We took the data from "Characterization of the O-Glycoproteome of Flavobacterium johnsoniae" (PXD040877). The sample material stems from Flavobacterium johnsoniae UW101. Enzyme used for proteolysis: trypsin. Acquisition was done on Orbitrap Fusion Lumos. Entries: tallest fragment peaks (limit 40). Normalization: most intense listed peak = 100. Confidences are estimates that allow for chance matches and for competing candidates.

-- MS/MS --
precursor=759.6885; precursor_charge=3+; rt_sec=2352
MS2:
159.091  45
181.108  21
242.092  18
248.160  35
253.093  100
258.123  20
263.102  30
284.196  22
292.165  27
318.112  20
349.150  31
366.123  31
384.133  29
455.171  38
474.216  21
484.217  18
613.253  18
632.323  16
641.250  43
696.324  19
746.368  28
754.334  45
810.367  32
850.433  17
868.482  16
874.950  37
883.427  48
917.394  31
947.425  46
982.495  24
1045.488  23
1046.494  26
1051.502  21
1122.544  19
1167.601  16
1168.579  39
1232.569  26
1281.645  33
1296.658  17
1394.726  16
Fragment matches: 696.324 y6; 810.367 y7 +N; 947.425 y8 +H; 474.216 y8²⁺; 1046.494 y9 +V; 1232.569 y10 +W; 253.093 b2 +HD; 384.133 b3 +M; 455.171 b4 +A; 641.250 b5 +W; 754.334 b6 +I; 917.394 b7 +Y; 1045.488 b8 +K; 632.323 y6-CH4SO; 746.368 y7-CH4SO; 883.427 y8-CH4SO; 982.495 y9-CH4SO; 1168.579 y10-CH4SO; 366.123 b3-H2O; 613.253 a5; 258.123 int(AW); 292.165 int(YK); 318.112 int(DMA); 159.091 Imm-W
Proposed peptide: HDMAWIYKWVHNSSDM[+15.9949]IK (high)
Formula: C103H149N27O28S2 | Theoretical neutral mass: 2276.0507 Da | Precursor error: -3.1 ppm | Matched intensity: 68% | Species: Flavobacterium johnsoniae | Precursor neutral mass: 2276.044 Da